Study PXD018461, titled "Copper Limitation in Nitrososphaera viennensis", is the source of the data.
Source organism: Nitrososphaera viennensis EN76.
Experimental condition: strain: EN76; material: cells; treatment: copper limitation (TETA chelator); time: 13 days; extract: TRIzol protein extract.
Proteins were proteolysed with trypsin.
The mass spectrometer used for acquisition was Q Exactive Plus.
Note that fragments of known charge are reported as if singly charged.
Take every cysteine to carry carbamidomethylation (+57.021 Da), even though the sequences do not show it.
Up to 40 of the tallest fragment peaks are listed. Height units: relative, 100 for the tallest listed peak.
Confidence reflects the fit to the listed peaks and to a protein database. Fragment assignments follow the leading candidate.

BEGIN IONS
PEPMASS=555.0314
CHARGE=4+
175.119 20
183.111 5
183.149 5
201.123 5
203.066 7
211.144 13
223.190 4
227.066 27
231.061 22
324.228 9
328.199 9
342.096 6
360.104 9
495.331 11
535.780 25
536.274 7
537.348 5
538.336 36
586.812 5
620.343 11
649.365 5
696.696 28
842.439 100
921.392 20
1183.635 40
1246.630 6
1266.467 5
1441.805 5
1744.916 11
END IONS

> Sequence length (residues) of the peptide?
The peptide has 17 residues.

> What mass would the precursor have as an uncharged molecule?
It comes to 2216.096 Da, via (m/z − 1.00728) × 4.

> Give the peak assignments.
y1 +R at 175.119, y6 at 842.439, y8^2 +LD at 535.780, y9 +I at 1183.635, y13 at 1744.916, y16^3 +DDI at 696.696, b3 +[Acetyl]-SDD at 360.104, b7 at 921.392, b2-H2O at 227.066, b3-H2O at 342.096, int. DD-CO at 203.066, int. DD at 231.061

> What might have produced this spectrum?
#1 [Acetyl]-SDDIYREIILDHYRNPR | high, 99%

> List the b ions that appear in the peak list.
b3 and b7.

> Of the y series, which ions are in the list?
y1, y6, y8, y9, y13 and y16.

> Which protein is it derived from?
SUF system FeS cluster assembly protein (nifU, A0A060HJP3), residues 2 to 18.